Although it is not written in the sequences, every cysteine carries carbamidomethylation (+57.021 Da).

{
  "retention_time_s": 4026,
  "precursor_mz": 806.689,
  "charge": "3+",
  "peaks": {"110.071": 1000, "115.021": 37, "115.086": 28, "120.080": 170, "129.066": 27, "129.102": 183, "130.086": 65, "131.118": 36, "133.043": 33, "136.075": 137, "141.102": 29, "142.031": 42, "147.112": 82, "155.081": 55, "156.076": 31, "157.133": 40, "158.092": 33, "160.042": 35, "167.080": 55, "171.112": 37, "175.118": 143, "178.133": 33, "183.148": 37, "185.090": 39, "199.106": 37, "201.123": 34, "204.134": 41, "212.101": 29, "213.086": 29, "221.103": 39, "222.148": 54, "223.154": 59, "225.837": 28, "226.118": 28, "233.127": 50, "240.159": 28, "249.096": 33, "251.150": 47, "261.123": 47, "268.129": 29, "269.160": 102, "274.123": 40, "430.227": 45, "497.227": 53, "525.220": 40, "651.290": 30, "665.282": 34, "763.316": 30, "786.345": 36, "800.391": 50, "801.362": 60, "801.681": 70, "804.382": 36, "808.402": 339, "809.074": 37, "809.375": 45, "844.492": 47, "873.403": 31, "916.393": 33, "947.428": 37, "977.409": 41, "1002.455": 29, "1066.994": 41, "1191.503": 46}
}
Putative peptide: ICNHPYMFQHIEESFSEHL (65%)
Observed mass: 2417.045 Da
Fragment assignments: [(110.071, "immonium H"), (120.080, "immonium F"), (133.043, "immonium C(cam)"), (136.075, "immonium Y"), (251.150, "y2-H2O"), (269.160, "y2"), (274.123, "b2"), (497.227, "a4"), (525.220, "b4"), (916.393, "b7"), (947.428, "y15²⁺"), (977.409, "y8"), (1191.503, "b9")]

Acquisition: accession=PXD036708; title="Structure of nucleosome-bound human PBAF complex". Origin (species): Homo sapiens. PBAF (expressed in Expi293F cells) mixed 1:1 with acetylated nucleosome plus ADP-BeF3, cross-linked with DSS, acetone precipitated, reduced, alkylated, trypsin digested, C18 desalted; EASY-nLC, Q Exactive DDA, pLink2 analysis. Sample details: strain: Expi293F; material: purified recombinant PBAF complex bound to acetylated nucleosome; treatment: DSS cross-linking with ADP-BeF3. Proteolytic enzyme: trypsin. Instrument: Q Exactive (fragmentation by HCD).